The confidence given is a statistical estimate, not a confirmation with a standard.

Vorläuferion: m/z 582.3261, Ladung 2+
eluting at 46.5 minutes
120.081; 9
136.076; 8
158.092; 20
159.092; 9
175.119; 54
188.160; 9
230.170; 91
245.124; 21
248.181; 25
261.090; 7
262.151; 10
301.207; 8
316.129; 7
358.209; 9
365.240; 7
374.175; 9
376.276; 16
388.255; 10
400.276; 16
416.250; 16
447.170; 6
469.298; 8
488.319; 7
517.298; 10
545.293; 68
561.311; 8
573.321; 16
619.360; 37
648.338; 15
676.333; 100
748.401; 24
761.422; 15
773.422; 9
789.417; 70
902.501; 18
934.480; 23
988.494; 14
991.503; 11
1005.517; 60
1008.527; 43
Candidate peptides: {"(+229.16)-WEMLLSR": "99%"}
Mass error: +0.4 ppm
Cleavages seen: 6 of 6
Observed mass: 1162.638 Da
Annotated peaks:
b3: 676.333
cleaved tag: 230.170
b4: 789.417
b2: 545.293
y1: 175.119
y5: 619.360
y6: 748.401
y2-NH3: 245.124
y1-NH3: 158.092
b5: 902.501
b1: 416.250
precursor-H2O^2: 573.321
a4: 761.422
a3: 648.338
a1: 388.255
a2: 517.298
y2: 262.151
int(EML): 374.175
y3-NH3: 358.209
imm. W: 159.092
y4: 488.319
int(EM): 261.090

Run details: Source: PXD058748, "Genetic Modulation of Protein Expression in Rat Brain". Species of origin: Rattus norvegicus. Experimental condition: material: whole brain. The peptides come from proteins digested with trypsin. Precursors were fragmented using HCD; instrument: Orbitrap Fusion.